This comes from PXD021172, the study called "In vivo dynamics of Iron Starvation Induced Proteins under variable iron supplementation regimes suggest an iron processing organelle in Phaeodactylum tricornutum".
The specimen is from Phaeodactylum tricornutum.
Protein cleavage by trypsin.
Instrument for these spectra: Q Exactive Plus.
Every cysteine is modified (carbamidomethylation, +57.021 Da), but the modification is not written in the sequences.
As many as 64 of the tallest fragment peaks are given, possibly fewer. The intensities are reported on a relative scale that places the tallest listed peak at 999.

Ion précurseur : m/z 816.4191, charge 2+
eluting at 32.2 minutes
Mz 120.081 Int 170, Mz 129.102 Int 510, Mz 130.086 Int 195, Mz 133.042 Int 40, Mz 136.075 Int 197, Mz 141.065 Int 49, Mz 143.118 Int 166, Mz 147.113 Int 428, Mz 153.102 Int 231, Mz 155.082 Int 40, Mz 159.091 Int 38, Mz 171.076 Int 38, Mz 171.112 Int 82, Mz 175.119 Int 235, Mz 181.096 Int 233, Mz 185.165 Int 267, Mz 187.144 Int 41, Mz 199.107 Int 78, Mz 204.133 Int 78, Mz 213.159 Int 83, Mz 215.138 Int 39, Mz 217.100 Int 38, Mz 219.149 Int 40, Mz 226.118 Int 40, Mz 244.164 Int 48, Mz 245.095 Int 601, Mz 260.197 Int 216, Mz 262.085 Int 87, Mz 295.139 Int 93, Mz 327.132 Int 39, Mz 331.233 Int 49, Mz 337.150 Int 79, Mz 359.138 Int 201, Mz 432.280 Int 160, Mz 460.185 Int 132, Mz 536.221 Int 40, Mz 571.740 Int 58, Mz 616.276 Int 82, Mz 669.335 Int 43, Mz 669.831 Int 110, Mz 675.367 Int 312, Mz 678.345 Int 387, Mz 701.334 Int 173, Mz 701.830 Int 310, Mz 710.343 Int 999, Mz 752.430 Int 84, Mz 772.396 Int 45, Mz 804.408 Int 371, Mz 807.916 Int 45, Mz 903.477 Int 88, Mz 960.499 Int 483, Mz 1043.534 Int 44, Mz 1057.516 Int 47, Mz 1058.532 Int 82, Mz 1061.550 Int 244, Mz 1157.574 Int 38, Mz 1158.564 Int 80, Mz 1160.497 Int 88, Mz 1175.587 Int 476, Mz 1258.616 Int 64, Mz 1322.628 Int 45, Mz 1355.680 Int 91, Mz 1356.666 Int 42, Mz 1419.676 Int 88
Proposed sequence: VLPM[Oxidation]NTGVEGGETAIK, probability 99%
Mods: oxidation on M4 | Formula: C69H118N18O25S | Theoretical neutral mass: 1630.8236 Da | Precursor error: +0.0 ppm | Explained intensity: 72% | Source protein: Ornithine aminotransferase (PTTT1_LOCUS13713, A0A8J9X2E1) | Precursor neutral mass: 1630.824 Da | Stretches of unproven order: V1-L2, G10-E12
Explained peaks: 147.113 = y(1), 260.197 = y(2), 331.233 = y(3), 432.280 = y(4), 675.367 = y(7), 804.408 = y(8), 903.477 = y(9), 960.499 = y(10), 1061.550 = y(11), 1175.587 = y(12), 1322.628 = y(13), 1419.676 = y(14), 710.343 = y(14)(2+), 213.159 = b(2), 129.102 = y(1)-H2O, 130.086 = y(1)-NH3, 1043.534 = y(11)-H2O, 1157.574 = y(12)-H2O, 1158.564 = y(12)-NH3, 1355.680 = y(14)-CH4SO, 678.345 = y(14)-CH4SO(2+), 701.334 = y(14)-H2O(2+), 701.830 = y(14)-NH3(2+), 185.165 = a(2), 217.100 = int PM[Oxidation]-CO, 245.095 = int PM[Oxidation], 262.085 = int M[Oxidation]N, 359.138 = int PM[Oxidation]N, 460.185 = int PM[Oxidation]NT, 616.276 = int PM[Oxidation]NTGV